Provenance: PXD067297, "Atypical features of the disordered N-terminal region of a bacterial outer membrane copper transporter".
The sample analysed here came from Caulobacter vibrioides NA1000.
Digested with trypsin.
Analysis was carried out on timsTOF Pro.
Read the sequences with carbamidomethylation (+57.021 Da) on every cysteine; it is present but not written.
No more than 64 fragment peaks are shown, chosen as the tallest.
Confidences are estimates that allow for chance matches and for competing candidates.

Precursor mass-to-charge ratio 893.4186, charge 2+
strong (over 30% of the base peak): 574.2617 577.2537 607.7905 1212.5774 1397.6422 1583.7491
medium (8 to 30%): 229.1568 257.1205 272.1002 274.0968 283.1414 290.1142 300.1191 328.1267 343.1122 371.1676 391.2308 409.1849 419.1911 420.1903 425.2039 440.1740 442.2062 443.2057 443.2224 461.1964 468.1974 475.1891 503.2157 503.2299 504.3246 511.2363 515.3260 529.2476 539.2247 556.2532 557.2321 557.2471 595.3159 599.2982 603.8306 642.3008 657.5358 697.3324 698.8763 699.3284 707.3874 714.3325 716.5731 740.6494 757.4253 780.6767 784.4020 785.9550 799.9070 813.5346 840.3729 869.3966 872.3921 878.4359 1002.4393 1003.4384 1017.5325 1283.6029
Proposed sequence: AMSVNAPIMFFASDRE
ID confidence: 0.99
PTMs: none; Formula: C78H120N20O24S2; Calculated monoisotopic mass: 1784.8226 Da; Error: +0.0 ppm; Matched intensity: 38%; Cleavages seen: 8 of 15; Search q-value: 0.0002; From protein: Peptide chain release factor 3 (prfC, A0A0H3C769); Protein positions: 344-359; Taxon: Caulobacter vibrioides; Order not fixed by the main ion series: A1-M2, P7-I8, M9-F11, A12-S13, D14-E16
Interpreted peaks: 419.1911: y(3) +DRE; 577.2537: y(5) +AS; 1002.4393: y(8) +MFF; 1212.5774: y(10) +PI; 1283.6029: y(11) +A; 642.3008: y(11)^2+; 1397.6422: y(12) +N; 699.3284: y(12)^2+; 1583.7491: y(14) +SV; 290.1142: b(3) +AMS; 503.2299: b(5) +VN; 574.2617: b(6) +A; 784.4020: b(8) +PI; 371.1676: b(4)-18; 556.2532: b(6)-18; 557.2321: b(6)-17; 283.1414: internal NAP; 1003.4384: y(8) 13C